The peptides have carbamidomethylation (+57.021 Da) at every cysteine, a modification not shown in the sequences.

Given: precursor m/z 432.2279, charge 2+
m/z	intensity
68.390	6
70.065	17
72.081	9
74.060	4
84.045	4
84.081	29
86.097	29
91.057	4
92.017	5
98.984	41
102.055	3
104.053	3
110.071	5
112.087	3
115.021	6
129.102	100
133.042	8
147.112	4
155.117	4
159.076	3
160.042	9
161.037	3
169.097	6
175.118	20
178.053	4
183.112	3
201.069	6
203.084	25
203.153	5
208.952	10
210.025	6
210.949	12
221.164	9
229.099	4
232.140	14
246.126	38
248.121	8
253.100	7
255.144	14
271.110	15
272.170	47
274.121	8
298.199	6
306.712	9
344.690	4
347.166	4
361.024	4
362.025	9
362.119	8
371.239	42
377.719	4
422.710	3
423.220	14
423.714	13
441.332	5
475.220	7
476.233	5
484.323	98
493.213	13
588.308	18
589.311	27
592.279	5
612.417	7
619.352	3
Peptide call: M(+15.99)MTLVPR (0.75); else MM(+15.99)TLVPR (0.20)
The fragments leave the site open.
Source protein: Testis-specific basic protein Y 2 (BPY2, O14599) | Observed mass: 862.441 Da
Peaks accounted for, taking the likeliest candidate:
70.065 → Imm-P
72.081 → Imm-V
74.060 → Imm-T
86.097 → Imm-L/I
104.053 → Imm-M
112.087 → Imm-R-NH3
175.118 → y1
255.144 → y2-NH3
272.170 → y2
362.119 → b3-H2O
371.239 → y3
423.220 → precursor-H2O++
423.714 → precursor-NH3++
484.323 → y4
493.213 → b4
592.279 → b5

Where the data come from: Organisms in this study: Homo sapiens and Mus musculus. The enzyme used for digestion was trypsin. Acquired on Q Exactive.